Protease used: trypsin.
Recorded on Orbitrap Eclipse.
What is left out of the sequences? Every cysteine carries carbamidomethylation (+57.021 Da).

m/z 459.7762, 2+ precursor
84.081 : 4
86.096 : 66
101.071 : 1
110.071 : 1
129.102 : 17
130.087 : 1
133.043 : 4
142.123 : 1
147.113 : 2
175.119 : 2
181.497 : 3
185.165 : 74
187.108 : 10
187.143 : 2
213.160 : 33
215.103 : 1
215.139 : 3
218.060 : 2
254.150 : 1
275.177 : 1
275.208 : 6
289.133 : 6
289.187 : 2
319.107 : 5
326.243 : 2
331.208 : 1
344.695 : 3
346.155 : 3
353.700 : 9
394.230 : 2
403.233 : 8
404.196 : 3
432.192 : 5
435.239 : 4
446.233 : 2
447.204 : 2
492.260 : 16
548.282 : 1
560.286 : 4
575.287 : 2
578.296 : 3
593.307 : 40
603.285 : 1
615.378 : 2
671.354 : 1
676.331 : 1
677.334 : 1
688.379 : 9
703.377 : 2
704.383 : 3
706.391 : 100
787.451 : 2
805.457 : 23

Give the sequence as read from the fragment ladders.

The neutral mass of the precursor (m/z 459.7762, 2+) is 917.538 Da.

y ions read from the C-terminal end; the starting point is water plus a proton (19.018):
y1 147.113: +128.095 = K
y2 275.208: +128.095 = K
y3 435.239: +160.031 = C(+57.02)
y4 492.260: +57.021 = G
y5 593.307: +101.047 = T
y6 706.391: +113.084 = L/I
y7 805.457: +99.066 = V
Taking the last y ion from MH+ leaves 113.09 = L/I

b ladder, read from the N-terminal end, beginning with a proton (1.007):
b2 213.160: +212.153 = tentatively L/I + V, order unknown
b3 326.243: +113.083 = L/I

Peptide match IVLTGCKK; calc. mass 917.537 Da. The ladders do not distinguish L from I.

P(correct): 99%
Peak annotations: 147.113 -> y1; 275.208 -> y2; 435.239 -> y3; 492.260 -> y4; 593.307 -> y5; 706.391 -> y6; 353.700 -> y6^2; 805.457 -> y7; 403.233 -> y7^2; 213.160 -> b2; 326.243 -> b3; 129.102 -> y1-H2O; 130.087 -> y1-NH3; 688.379 -> y6-H2O; 344.695 -> y6-H2O^2; 787.451 -> y7-H2O; 394.230 -> y7-H2O^2; 185.165 -> a2; 187.143 -> internal LT-CO; 215.139 -> internal LT; 218.060 -> internal GC; 289.133 -> internal CK; 319.107 -> internal TGC; 346.155 -> internal GCK; 432.192 -> internal LTGC; 447.204 -> internal TGCK; 84.081 -> imm(K-NH3); 86.096 -> imm(L/I); 133.043 -> imm(C(cam))